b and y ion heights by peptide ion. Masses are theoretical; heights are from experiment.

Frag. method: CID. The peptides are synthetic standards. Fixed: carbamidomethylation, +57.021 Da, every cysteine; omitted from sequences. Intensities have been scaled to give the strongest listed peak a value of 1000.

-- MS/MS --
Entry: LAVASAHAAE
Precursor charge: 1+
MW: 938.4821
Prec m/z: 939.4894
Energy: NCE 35
peak_mz	Relative	Ion
427.194	160	y4
498.231	40	y5
513.303	30	b6
585.263	70	y6
650.362	430	b7
656.300	90	y7
721.399	1000	b8
755.368	80	y8
792.436	880	b9
826.405	20	y9

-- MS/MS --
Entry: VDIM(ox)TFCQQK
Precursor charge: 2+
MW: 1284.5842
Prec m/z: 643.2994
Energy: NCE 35
peak_mz	Relative	Ion
215.103	23	b2
275.171	46	y2
328.187	92	b3
403.230	92	y3
475.222	253	b4
479.710	115	y7^2
536.252	1000	y8^2
563.261	517	y4
576.270	115	b5
593.765	92	y9^2
710.329	402	y5
723.338	172	b6
811.377	805	y6
883.369	92	b7
958.412	448	y7
1011.427	69	b8
1071.496	69	y8
1139.486	172	b9
1186.523	23	y9

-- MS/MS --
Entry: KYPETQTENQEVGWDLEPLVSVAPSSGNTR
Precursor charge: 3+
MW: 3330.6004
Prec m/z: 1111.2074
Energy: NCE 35
peak_mz	Relative	Ion
447.231	10	y4
518.261	10	b4
534.263	20	y5
621.295	40	y6
642.849	170	y13^2
674.804	10	b11^2
707.370	30	y14^2
718.348	1000	y7
747.367	20	b6
763.912	10	y15^2
789.385	940	y8
845.889	70	b14^2
848.415	20	b7
888.453	210	y9
903.402	110	b15^2
914.465	20	y17^2
942.976	80	y18^2
959.945	40	b16^2
975.485	860	y10
977.457	120	b8
992.510	50	y19^2
1024.466	260	b17^2
1057.032	50	y20^2
1072.992	50	b18^2
1074.554	210	y11
1091.500	80	b9
1121.061	30	y21^2
1129.534	40	b19^2
1178.082	20	y22^2
1179.068	410	b20^2
1187.638	40	y12
1219.559	50	b10
1222.584	130	b21^2
1242.604	30	y23^2
1272.119	400	b22^2
1284.691	920	y13
1307.637	520	b23^2
1348.602	70	b11
1356.164	20	b24^2
1357.157	30	y25^2
1399.680	40	b25^2
1407.681	10	y26^2
1413.733	140	y14
1443.196	30	b26^2
1447.670	110	b12
1471.706	50	b27^2
1472.202	10	y27^2
1504.691	30	b13
1520.728	60	y28^2
1526.817	40	y15
1528.728	30	b28^2
1579.252	20	b29^2
1641.844	50	y16
1690.771	30	b14
1805.798	20	b15
1884.945	30	y18
1918.882	20	b16

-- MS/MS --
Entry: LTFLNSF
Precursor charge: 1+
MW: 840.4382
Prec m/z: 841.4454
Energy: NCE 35
peak_mz	Relative	Ion
253.118	20	y2
362.207	240	b3
367.161	120	y3
475.292	390	b4
480.245	130	y4
589.334	600	b5
627.314	450	y5
676.366	1000	b6
728.361	40	y6

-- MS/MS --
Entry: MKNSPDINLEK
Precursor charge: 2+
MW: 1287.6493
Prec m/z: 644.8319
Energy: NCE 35
peak_mz	Relative	Ion
260.143	150	b2
276.155	40	y2
374.186	120	b3
389.239	40	y3
414.727	20	y7^2
458.243	10	y8^2
461.218	120	b4
503.282	110	y4
558.270	20	b5
571.779	40	b10^2
579.312	310	y10^2
616.366	280	y5
673.297	120	b6
731.393	40	y6
786.381	70	b7
828.446	630	y7
900.424	40	b8
915.478	430	y8
1013.508	100	b9
1029.521	1000	y9
1142.551	120	b10
1157.616	20	y10